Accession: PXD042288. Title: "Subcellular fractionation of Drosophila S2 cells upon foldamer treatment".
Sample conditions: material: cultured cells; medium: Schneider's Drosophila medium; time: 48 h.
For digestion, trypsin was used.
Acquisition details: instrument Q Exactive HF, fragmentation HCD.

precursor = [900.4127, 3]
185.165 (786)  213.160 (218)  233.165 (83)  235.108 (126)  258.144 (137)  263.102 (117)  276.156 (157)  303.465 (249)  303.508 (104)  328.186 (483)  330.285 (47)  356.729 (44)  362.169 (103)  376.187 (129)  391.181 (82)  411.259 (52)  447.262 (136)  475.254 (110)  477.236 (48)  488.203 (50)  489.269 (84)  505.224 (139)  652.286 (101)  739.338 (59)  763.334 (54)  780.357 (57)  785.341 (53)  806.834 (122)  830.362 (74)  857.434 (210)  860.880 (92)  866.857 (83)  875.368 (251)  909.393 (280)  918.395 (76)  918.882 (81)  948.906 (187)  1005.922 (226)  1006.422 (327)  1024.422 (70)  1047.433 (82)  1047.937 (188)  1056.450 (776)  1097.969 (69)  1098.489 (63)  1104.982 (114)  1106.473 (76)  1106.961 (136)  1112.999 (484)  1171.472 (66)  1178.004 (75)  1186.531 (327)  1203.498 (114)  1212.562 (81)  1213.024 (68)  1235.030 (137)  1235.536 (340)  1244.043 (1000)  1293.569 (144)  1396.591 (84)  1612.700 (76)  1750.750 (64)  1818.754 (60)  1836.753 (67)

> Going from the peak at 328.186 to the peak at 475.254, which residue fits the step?
gap=147.068; residue=phenylalanine (F); residue mass=147.068

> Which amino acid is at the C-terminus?
Lysine, symbol K.

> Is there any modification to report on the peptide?
No reportable modification.

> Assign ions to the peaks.
a2 185.165
b2 213.160
DF-CO internal 235.108
y2-H2O 258.144
DF internal 263.102
y2 276.156
b3 328.186
VDF internal 362.169
DFL internal 376.187
y3 391.181
a4 447.262
b4 475.254
DFLT internal 477.236
y4-NH3 488.203
y4 505.224
y5 652.286
y6-NH3 763.334
y6 780.357
y13^2 806.834
y14-NH3^2 866.857
y14^2 875.368
y7 909.393
y15^2 948.906
y16^2 1005.922
y8-H2O 1006.422
y8 1024.422
y17-H2O^2 1047.433
y17-NH3^2 1047.937
y17^2 1056.450
y18^2 1112.999
y19-NH3^2 1178.004
y19^2 1186.531
b20^2 1212.562
y20-H2O^2 1235.030
y20-NH3^2 1235.536
y20^2 1244.043
y21^2 1293.569
y11 1396.591
y13 1612.700

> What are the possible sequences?
1) LVDFLTNFHTDRSEDEQFNDEK - 0.99

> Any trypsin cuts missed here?
Total missed: 1 (after R12).